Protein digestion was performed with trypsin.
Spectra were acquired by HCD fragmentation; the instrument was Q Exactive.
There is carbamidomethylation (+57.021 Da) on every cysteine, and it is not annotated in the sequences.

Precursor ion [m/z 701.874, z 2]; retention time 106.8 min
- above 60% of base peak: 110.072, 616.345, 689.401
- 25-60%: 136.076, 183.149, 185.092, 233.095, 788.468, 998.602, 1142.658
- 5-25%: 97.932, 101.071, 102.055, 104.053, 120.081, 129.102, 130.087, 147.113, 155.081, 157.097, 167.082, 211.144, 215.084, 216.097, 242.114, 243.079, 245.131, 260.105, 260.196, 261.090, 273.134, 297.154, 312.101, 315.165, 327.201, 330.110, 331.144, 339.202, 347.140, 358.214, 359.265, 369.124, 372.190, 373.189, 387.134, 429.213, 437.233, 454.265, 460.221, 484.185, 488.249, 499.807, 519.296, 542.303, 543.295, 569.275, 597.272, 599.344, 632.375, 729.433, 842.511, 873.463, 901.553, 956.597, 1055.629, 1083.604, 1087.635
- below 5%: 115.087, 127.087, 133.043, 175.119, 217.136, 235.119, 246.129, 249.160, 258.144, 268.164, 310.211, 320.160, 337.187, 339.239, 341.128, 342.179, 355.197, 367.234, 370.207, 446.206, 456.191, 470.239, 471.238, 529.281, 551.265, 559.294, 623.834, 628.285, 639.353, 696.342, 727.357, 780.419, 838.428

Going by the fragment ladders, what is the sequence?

The precursor ion (m/z 701.874, charge 2+) has a neutral mass of 1401.733 Da.

From the C-terminus, the y series, with water plus one proton (19.018) as its origin:
y1 147.113: +128.095 = K
y2 260.196: +113.083 = L/I
y3 359.265: +99.069 = V
y4 519.296: +160.031 = C(+57.02)
y5 632.375: +113.079 = L/I
y6 689.401: +57.026 = G
y7 788.468: +99.067 = V
y8 901.553: +113.085 = L/I
y9 998.602: +97.049 = P
y10 1055.629: +57.027 = G
y11 1142.658: +87.029 = S
Going from the last y ion to the whole peptide (MH+): 260.08 = possibly E + M (order not shown)

Partial sequence: [260.08 Da]SGPLVGLCVLK. L is written for L/I.

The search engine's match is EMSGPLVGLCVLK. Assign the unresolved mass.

260.08 Da is EM, whose residues add up to 260.083.
Peptide mass: 1401.736 Da (calculated).

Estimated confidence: near certain
Peak assignments: 102.055 a1, 104.053 M immonium, 129.102 y1-H2O, 130.087 y1-NH3, 133.043 C(cam) immonium, 147.113 y1, 233.095 a2, 242.114 int(SGP), 243.079 b2-H2O, 260.196 y2, 261.090 b2, 268.164 int(GPL), 310.211 int(PLV), 330.110 b3-H2O, 331.144 int(GLC), 355.197 int(SGPL), 359.265 y3, 367.234 int(GPLV), 373.189 int(LCV), 387.134 b4-H2O, 484.185 b5-H2O, 499.807 y9²⁺, 519.296 y4, 597.272 b6-H2O, 632.375 y5, 689.401 y6, 696.342 b7-H2O, 788.468 y7, 901.553 y8, 998.602 y9, 1055.629 y10, 1142.658 y11